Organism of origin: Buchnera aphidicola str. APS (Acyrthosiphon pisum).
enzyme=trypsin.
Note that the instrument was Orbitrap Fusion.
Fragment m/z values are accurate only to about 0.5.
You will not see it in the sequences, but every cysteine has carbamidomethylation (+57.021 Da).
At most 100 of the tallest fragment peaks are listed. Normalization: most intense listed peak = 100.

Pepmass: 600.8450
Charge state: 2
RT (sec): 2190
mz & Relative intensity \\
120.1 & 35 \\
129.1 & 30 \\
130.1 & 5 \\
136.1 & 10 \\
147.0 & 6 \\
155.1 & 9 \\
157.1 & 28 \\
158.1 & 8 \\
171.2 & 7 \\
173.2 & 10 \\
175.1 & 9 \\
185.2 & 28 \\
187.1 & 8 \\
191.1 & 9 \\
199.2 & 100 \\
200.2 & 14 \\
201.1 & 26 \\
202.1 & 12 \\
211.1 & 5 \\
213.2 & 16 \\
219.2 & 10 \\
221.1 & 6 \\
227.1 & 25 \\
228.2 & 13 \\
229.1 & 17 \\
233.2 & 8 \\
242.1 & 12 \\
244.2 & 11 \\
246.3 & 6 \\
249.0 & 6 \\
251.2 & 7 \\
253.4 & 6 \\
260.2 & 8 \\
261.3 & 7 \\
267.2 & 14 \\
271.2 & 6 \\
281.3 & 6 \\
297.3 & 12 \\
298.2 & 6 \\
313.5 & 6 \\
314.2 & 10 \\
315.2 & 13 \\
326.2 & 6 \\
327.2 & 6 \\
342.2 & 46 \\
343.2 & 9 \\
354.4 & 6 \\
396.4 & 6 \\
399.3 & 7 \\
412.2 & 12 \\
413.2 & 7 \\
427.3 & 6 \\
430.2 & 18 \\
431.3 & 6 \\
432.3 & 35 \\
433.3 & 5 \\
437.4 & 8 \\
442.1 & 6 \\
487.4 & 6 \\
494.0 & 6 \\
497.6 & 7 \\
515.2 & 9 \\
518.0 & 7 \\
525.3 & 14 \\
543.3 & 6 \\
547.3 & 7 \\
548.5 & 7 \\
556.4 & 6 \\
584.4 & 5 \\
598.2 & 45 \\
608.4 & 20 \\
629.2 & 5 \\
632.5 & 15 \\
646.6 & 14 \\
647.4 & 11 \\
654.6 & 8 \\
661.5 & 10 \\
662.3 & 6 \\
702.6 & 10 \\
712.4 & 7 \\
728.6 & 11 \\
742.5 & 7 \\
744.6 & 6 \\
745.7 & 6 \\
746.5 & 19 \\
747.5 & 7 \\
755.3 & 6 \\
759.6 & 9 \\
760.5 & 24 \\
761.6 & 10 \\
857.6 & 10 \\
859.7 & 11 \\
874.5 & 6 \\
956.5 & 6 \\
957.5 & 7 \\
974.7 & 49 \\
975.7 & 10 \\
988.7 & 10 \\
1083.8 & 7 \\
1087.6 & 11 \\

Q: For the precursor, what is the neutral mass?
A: Mass (neutral) 1199.675 Da, computed as (m/z − 1.00728) × 2.

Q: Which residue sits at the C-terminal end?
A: V, that is, valine.

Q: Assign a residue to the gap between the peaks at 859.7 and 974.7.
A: The two peaks differ by 115.0; this matches aspartate (D), residue mass 115.0.

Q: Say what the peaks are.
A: a2 199.2, b2 227.1, a3 314.2, b3 342.2, a4 427.3, y4 432.3, y4 isotope 433.3, b4-H2O 437.4, y6 632.5, y7 746.5, y7 isotope 747.5, y8 859.7, y9-H2O 956.5, y9-NH3 957.5, y9 974.7, y9 isotope 975.7, b10 1083.8, y10 1087.6

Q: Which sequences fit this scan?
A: IIDINSIKGEV
Certainty: 99%
Alternatives: none

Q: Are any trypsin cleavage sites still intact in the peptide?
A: Missed cleavages: 1; C-terminal to K8.

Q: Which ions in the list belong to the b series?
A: b2, b3 and b10.

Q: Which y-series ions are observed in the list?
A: y4, y6, y7, y8, y9 and y10.

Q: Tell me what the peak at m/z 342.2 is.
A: The signal at m/z 342.2 is annotated b3: the first 3 residues (IID), charge 1+.